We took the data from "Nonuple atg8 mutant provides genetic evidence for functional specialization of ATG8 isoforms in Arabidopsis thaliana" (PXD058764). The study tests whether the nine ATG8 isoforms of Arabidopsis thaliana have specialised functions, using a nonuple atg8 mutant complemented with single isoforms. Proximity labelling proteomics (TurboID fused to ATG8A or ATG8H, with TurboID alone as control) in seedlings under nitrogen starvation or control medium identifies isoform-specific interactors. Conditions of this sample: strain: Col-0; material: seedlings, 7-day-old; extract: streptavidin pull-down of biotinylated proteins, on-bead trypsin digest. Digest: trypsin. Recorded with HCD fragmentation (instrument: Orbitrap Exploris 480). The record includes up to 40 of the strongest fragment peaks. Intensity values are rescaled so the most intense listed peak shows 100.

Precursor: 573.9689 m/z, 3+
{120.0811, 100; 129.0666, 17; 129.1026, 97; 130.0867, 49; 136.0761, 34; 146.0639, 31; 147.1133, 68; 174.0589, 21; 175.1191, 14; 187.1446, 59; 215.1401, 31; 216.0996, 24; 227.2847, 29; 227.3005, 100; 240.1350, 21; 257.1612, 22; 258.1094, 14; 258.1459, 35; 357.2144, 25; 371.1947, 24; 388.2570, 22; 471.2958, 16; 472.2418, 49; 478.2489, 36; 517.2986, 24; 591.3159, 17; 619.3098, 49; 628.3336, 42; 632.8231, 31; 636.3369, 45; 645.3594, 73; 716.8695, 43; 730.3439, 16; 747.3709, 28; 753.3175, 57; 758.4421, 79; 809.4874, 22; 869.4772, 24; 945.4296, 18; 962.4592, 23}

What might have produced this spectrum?
KLDDFQSQLQELQK, probability 0.99

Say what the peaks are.
147.1133 [y1], 388.2570 [y3], 517.2986 [y4], 645.3594 [y5], 758.4421 [y6], 357.2144 [b3], 472.2418 [b4], 619.3098 [b5], 747.3709 [b6], 962.4592 [b8], 129.1026 [y1-H2O], 130.0867 [y1-NH3], 257.1612 [y2-H2O], 258.1459 [y2-NH3], 628.3336 [y5-NH3], 869.4772 [y7-NH3], 730.3439 [b6-NH3], 945.4296 [b8-NH3], 591.3159 [a5], 216.0996 [int. QS], 258.1094 [int. QE], 371.1947 [int. LQE], 120.0811 [immonium F]

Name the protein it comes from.
65-kDa microtubule-associated protein 1 (MAP65-1, Q9FLP0), residues 159 to 172.

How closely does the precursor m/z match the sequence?
That is an error of +0.6 ppm, since the calculated m/z is 573.9686.

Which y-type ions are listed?
y1, y3, y4, y5 and y6.

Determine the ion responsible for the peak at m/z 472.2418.
m/z 472.2418 corresponds to b4, i.e. the first 4 residues (KLDD), charge 1+.